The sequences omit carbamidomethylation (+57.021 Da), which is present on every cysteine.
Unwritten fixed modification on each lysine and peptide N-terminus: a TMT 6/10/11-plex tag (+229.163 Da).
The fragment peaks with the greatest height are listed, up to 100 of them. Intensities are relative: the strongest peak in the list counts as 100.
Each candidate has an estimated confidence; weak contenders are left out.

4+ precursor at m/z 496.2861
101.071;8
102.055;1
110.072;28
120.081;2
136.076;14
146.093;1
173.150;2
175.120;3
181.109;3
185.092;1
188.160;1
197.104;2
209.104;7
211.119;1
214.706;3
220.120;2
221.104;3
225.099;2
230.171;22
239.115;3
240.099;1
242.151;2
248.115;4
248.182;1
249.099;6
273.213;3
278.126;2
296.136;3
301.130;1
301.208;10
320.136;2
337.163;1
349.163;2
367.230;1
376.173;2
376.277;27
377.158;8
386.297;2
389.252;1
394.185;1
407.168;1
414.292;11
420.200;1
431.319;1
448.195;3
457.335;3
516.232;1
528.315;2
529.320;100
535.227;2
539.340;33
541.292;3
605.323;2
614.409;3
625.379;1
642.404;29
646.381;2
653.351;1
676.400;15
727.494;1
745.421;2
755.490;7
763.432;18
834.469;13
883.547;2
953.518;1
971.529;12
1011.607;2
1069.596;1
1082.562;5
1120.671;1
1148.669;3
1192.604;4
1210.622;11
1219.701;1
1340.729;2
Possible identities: {"ALDILQQHASHYK": "firm"}
Chemical formula: C84[13C]8H146N22[15N]2O24 | Calculated monoisotopic mass: 1981.1151 Da | Precursor error: +0.1 ppm | Bonds covered: 12 of 12 | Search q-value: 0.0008 | Order not fixed by the main ion series: none
Labelled peaks: imm Q (101.071), imm H (110.072), imm Y (136.076), int. HA-CO (181.109), int. SH-CO (197.104), int. HA (209.104), int. SH (225.099), intact tag (230.171), int. LQ (242.151), a1 (273.213), int. HAS-H2O (278.126), int. HAS (296.136), int. HY (301.130), b1 (301.208), int. QHA (337.163), y1 (376.277), a2 (386.297), int. QQH (394.185), b2 (414.292), b3 (529.320), y2 (539.340), y7-H2O^2 (541.292), y8-H2O^2 (605.323), a4 (614.409), b4 (642.404), y3 (676.400), a5 (727.494), y4-H2O (745.421), b5 (755.490), y4 (763.432), y5 (834.469), b6 (883.547), y6-H2O (953.518), y6 (971.529), b7 (1011.607), y7-NH3 (1082.562), a8 (1120.671), b8 (1148.669), y8-NH3 (1210.622), b9 (1219.701), y9 (1340.729)

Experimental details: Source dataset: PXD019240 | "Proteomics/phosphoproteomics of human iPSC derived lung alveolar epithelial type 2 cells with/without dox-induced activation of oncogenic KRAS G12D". The sample was obtained from Homo sapiens. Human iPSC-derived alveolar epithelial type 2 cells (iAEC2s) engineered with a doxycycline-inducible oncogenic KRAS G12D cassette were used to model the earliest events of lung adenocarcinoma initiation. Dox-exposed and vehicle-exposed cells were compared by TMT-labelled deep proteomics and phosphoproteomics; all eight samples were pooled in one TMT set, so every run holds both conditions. Enzyme used for proteolysis: trypsin. Which instrument? Q Exactive HF-X. Fragment peaks have been charge-reduced to 1+ wherever their charge could be determined.